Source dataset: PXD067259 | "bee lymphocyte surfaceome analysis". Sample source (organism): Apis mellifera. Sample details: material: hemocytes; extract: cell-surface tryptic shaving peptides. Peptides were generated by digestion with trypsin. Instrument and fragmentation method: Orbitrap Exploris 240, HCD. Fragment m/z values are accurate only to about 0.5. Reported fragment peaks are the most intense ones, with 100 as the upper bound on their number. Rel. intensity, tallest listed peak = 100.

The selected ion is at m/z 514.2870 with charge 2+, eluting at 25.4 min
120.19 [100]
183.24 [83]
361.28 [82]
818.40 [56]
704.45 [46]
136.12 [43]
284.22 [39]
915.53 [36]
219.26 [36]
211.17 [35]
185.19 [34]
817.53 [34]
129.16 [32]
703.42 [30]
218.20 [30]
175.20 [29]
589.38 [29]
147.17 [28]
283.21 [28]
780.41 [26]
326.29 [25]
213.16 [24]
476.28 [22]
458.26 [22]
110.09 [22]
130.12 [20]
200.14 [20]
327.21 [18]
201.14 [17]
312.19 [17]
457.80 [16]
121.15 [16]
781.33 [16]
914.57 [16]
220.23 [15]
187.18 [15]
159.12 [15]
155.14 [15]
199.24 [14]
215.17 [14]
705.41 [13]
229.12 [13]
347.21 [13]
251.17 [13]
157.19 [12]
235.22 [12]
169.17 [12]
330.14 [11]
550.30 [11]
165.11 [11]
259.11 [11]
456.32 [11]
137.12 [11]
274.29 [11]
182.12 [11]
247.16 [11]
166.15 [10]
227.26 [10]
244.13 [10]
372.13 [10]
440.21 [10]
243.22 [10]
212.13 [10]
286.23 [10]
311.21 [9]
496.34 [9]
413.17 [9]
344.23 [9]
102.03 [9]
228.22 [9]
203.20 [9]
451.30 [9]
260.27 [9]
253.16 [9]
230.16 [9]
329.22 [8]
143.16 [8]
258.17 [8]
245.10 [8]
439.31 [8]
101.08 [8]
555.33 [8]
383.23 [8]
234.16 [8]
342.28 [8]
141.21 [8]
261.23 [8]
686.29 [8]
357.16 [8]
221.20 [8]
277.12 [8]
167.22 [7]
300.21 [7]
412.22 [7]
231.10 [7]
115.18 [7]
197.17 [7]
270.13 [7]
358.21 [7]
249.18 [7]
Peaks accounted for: y1 (147.17) | y2 (218.20) | y3 (347.21) | y4 (476.28) | y5 (589.38) | y6 (704.45) | y7 (817.53) | y8 (914.57) | y8²⁺ (457.80) | b2 (211.17) | b4 (439.31) | y1-H2O (129.16) | y2-H2O (200.14) | y3-H2O (329.22) | y6-H2O (686.29) | a2 (183.24) | y6 13C (705.41)
Rank 1: LPLDLEEAK (confidence 99%)
Modified residues: none
Formula: C46H78N10O16
Mass error: -0.3 ppm
Source protein: Transmembrane protein 41B isoform X1 (409411, A0A7M7LLR8)
Observed mass: 1026.559 Da
Order not fixed by the main ion series: none